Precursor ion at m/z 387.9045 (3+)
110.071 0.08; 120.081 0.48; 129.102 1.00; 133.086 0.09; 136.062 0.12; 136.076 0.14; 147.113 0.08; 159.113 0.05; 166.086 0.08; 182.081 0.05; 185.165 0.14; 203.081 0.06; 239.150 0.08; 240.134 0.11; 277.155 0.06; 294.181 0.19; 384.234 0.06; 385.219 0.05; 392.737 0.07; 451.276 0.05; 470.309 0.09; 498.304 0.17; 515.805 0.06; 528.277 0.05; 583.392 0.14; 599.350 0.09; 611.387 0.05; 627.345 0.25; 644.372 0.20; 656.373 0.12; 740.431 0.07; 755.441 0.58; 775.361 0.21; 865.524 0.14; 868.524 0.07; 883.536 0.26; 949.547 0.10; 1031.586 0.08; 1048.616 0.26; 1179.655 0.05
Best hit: LVRELEKKF - confident
PTMs: none | Formula: C54H92N14O14 | Backbone bonds with an ion: 7 of 8 | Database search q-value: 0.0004 | From protein: Small ribosomal subunit protein eS7 (RPS7, P62081) | Species: Homo sapiens | Precursor neutral mass: 1160.692 Da
Interpreted peaks:
m/z 166.09: y1
m/z 294.18: y2
m/z 949.55: y7
m/z 1048.62: y8
m/z 498.30: b4
m/z 611.39: b5
m/z 740.43: b6
m/z 868.52: b7
m/z 277.16: y2-17
m/z 1031.59: y8-17
m/z 515.81: y8-18^2+
m/z 185.17: a2
m/z 470.31: a4
m/z 583.39: a5
m/z 385.22: VRE internal
m/z 528.28: RELE internal
m/z 120.08: F immonium

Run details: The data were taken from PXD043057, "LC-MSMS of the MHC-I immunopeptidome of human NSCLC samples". The material is from Homo sapiens. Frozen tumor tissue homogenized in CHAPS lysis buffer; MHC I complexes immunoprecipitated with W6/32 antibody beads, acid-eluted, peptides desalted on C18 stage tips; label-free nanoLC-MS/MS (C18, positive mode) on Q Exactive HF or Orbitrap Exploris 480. Experimental condition: material: lung tumor tissue; clinical group: non-small cell lung carcinoma; extract: MHC class I immunoprecipitation (W6/32), eluted peptides. Was there a digestion step? No, the peptides were measured without protease treatment.